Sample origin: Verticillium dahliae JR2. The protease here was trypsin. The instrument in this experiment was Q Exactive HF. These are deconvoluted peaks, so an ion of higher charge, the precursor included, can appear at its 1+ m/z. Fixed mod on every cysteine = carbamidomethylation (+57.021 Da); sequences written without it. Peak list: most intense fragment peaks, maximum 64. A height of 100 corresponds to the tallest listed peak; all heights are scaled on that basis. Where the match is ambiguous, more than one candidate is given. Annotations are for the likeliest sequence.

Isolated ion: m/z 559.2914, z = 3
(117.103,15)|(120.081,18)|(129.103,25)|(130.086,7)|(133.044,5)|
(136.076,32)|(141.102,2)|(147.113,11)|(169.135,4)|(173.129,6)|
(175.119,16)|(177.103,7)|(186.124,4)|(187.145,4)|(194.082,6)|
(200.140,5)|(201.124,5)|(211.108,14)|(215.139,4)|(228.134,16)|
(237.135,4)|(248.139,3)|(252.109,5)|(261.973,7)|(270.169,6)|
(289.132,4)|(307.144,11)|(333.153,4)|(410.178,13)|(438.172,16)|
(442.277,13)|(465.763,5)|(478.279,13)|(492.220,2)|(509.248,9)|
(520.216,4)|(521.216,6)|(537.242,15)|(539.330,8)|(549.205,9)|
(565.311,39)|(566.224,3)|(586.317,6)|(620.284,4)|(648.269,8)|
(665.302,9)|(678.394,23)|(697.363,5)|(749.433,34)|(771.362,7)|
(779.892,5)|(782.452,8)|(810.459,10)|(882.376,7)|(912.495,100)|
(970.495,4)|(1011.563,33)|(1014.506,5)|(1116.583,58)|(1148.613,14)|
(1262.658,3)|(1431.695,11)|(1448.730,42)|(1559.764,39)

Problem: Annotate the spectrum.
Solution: y1 = 175.119; y4 = 478.279; y5 = 565.311; y6 = 678.394; y7 = 749.433; y8 = 912.495; y9 = 1011.563; y10 = 1148.613; y11 = 1262.658; y13 = 1448.730; b2 = 228.134; b6 = 665.302; b6²⁺ = 333.153; y13-NH3 = 1431.695; y14-NH3 = 1559.764; y14-H2O²⁺ = 779.892; b2-NH3 = 211.108; b6-NH3 = 648.269; a2 = 200.140; int LS-CO = 173.129; int LS = 201.124; int HV = 237.135; int NH = 252.109; int GENH = 438.172; imm(F) = 120.081; imm(Y) = 136.076

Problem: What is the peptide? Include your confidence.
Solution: VQGENHVYALSGFVR
Est. probability: 99%